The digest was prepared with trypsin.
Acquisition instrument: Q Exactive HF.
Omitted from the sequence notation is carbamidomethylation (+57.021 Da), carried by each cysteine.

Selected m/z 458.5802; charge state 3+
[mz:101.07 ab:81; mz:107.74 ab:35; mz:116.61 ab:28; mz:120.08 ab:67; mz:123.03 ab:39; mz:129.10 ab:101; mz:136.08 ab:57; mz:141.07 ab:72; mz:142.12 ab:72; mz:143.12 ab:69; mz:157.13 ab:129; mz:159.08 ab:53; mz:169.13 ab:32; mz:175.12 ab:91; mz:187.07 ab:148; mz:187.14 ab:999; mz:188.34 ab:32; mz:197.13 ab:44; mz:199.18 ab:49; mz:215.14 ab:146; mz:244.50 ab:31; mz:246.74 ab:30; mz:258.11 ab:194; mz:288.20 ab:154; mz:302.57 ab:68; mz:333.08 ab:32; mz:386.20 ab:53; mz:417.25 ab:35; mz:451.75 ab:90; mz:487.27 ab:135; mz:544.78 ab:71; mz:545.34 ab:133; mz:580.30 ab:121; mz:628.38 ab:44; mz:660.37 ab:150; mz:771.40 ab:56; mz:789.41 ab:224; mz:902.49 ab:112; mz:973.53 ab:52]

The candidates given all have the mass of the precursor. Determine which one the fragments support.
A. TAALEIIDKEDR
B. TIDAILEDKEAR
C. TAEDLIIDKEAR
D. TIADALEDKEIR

Option D: TIADALEDKEIR.

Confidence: 0.99
Assignments: y1 (175.12), y2 (288.20), y3 (417.25), y4 (545.34), y5 (660.37), y6 (789.41), y7 (902.49), y7++ (451.75), y8 (973.53), y8++ (487.27), y9++ (544.78), y10++ (580.30), b2 (215.14), y6-H2O (771.40), y6-H2O++ (386.20), b2-H2O (197.13), a2 (187.14), internal AD-CO (159.08), internal AD (187.07), internal ADA (258.11)